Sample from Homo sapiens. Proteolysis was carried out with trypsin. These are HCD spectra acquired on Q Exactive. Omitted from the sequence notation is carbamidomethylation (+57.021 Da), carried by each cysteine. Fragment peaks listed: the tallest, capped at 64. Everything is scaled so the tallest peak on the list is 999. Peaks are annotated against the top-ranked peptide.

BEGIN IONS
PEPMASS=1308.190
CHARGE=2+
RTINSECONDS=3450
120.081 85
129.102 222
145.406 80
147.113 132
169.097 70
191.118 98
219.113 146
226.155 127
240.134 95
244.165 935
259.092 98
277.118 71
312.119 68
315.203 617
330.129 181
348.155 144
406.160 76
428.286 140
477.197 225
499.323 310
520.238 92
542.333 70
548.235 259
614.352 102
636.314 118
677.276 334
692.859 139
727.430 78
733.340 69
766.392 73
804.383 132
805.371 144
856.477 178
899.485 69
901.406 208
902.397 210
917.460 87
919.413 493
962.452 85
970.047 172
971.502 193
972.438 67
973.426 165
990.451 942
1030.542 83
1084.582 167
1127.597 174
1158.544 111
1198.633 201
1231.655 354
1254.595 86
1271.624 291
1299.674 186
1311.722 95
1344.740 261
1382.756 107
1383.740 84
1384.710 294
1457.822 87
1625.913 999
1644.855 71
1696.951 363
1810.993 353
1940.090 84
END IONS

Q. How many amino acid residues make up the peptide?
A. The peptide has 24 residues.

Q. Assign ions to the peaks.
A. 147.113 (y(1) +K); 244.165 (y(2) +P); 315.203 (y(3) +A); 428.286 (y(4) +I); 499.323 (y(5) +A); 614.352 (y(6) +D); 727.430 (y(7) +L); 856.477 (y(8) +E); 971.502 (y(9) +D); 1084.582 (y(10) +I); 1231.655 (y(11) +F); 1344.740 (y(12) +I); 1457.822 (y(13) +I); 1625.913 (y(15) +PA); 1696.951 (y(16) +A); 1810.993 (y(17) +N); 970.047 (y(18)²⁺ +K); 219.113 (b(2) +AF); 348.155 (b(3) +E); 477.197 (b(4) +E); 548.235 (b(5) +A); 677.276 (b(6) +E); 805.371 (b(7) +K); 919.413 (b(8) +N); 990.451 (b(9) +A); 1158.544 (b(11) +PA); 1271.624 (b(12) +I); 636.314 (b(12)²⁺); 1384.710 (b(13) +I); 692.859 (b(13)²⁺); 766.392 (b(14)²⁺ +F); 1644.855 (b(15) +I); 129.102 (y(1)-H2O); 226.155 (y(2)-H2O); 901.406 (b(8)-H2O); 972.438 (b(9)-H2O); 973.426 (b(9)-NH3); 1254.595 (b(12)-NH3); 191.118 (a(2)); 520.238 (a(5)); 962.452 (a(9)); 1299.674 (prec-NH3²⁺); 169.097 (internal AP); 240.134 (internal APA); 259.092 (internal EE); 277.118 (internal FE); 312.119 (internal EEA-H2O); 330.129 (internal EEA); 406.160 (internal FEE); 542.333 (internal PAIIF); 120.081 (immonium F)

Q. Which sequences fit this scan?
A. AFEEAEKNAPAIIFIDELDAIAPK, confident, 99%

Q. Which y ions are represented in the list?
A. y1, y2, y3, y4, y5, y6, y7, y8, y9, y10, y11, y12, y13, y15, y16, y17 and y18.

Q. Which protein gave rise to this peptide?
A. Transitional endoplasmic reticulum ATPase (VCP, P55072), residues 289 to 312.

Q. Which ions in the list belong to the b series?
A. b2, b3, b4, b5, b6, b7, b8, b9, b11, b12, b13, b14 and b15.

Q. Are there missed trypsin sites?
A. 1 found, after K7.